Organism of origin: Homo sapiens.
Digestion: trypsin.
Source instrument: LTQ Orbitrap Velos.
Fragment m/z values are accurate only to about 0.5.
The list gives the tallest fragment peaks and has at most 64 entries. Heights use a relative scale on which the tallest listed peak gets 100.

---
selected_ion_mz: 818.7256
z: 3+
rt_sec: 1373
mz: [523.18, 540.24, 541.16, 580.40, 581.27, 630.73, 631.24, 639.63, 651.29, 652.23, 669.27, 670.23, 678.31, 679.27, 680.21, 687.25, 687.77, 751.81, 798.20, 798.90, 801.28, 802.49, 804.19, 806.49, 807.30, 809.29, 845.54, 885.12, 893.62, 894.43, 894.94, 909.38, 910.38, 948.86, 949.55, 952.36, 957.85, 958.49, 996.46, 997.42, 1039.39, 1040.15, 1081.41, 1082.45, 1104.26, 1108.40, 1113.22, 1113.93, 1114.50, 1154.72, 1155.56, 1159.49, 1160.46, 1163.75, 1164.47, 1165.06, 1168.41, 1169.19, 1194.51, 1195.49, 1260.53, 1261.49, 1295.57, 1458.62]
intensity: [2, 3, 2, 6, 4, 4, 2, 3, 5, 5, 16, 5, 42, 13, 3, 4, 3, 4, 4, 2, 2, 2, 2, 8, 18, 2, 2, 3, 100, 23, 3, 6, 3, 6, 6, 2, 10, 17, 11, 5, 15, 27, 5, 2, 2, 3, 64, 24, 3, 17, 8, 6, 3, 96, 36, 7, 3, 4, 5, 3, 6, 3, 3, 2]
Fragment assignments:
| m/z | ion |
|---|---|
| 678.31 | y6 |
| 806.49 | y7 |
| 909.38 | y8 |
| 996.46 | y9 |
| 1159.49 | y10 |
| 580.40 | y10^2 |
| 1260.53 | y11 |
| 630.73 | y11^2 |
| 751.81 | y13^2 |
| 893.62 | y16^2 |
| 957.85 | y17^2 |
| 1039.39 | y18^2 |
| 1113.22 | y19^2 |
| 1163.75 | y20^2 |
| 540.24 | b4 |
| 669.27 | b5 |
| 952.36 | b8 |
| 1081.41 | b9 |
| 1194.51 | b10 |
| 1295.57 | b11 |
| 1458.62 | b12 |
| 807.30 | y14-H2O^2 |
| 1154.72 | y20-H2O^2 |
| 523.18 | b4-NH3 |
| 651.29 | b5-H2O |
| 670.23 | b5 iso1 |
| 679.27 | y6 iso1 |
| 910.38 | y8 iso1 |
| 997.42 | y9 iso1 |
| 1082.45 | b9 iso1 |
| 1160.46 | y10 iso1 |
| 1195.49 | b10 iso1 |
| 1261.49 | y11 iso1 |
Putative peptide: KTFYEPGEEITYSCKPGYVSR, probability 99%
Theoretical neutral mass: 2453.1573 Da; Matched intensity: 69%; Bonds covered: 13 of 20; From protein: Beta-2-glycoprotein 1 (APOH, P02749); Location: 38-58; Organism: Homo sapiens; Peptide ends: one end was not made by the enzyme; Order not fixed by the main ion series: P6-E8, P16-R21